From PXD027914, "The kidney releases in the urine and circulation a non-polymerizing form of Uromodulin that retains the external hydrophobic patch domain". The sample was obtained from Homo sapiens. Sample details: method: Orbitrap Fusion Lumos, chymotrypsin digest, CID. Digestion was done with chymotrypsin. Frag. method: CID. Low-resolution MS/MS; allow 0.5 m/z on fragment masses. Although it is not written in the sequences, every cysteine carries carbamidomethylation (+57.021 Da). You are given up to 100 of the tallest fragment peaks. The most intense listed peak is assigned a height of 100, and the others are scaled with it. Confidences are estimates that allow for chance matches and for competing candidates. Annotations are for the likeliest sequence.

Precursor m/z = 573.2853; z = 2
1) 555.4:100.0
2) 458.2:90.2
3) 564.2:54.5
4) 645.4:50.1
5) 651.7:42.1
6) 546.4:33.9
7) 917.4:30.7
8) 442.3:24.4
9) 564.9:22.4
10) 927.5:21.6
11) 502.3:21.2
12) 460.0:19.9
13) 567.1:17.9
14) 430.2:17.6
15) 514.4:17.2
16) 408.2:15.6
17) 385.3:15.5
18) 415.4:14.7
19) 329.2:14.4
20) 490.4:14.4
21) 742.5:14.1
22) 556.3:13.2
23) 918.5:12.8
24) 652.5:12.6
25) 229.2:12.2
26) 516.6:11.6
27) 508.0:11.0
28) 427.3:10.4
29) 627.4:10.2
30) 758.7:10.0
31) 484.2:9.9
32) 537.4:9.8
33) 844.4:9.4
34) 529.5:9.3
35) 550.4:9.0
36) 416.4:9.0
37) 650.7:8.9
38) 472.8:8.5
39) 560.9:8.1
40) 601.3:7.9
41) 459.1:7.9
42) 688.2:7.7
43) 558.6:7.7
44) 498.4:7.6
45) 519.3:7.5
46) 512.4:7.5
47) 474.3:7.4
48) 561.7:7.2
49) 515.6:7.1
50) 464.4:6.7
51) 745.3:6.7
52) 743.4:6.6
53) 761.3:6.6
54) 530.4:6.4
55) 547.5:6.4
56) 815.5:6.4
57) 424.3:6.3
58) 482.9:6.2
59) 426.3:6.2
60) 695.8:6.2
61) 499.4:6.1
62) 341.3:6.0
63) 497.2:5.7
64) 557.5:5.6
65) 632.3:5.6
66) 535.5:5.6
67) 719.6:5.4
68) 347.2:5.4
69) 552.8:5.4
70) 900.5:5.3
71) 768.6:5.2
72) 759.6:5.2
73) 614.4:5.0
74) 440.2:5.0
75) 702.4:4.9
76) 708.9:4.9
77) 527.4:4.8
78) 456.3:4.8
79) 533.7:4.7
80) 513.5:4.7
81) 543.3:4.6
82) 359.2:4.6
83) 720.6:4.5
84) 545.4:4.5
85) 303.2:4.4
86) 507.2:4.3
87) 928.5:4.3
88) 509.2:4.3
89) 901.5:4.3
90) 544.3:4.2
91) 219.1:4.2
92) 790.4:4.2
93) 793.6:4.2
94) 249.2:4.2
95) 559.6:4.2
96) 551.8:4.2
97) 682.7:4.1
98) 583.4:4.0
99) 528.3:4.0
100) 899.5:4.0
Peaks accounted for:
229.2  y2 +PL
385.3  y3 +R
514.4  y4 +E
627.4  y5 +L
742.5  y6 +D
927.5  y8 +GQ
219.1  b2 +SM
519.3  b5 +GQD
632.3  b6 +L
761.3  b7 +E
917.4  b8 +R
502.3  b5-NH3
899.5  b8-H2O
900.5  b8-NH3
564.2  parent-H2O^2
515.6  y4 M+1
918.5  b8 M+1
928.5  y8 M+1
Matches:
1. SMGQDLERPL | confident, 99%
Calculated monoisotopic mass: 1144.5547 Da
Mass error: +1.2 ppm
Matched intensity: 22%
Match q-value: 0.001
Protein: Desmoglein-1 (DSG1, Q02413)
Organism: Homo sapiens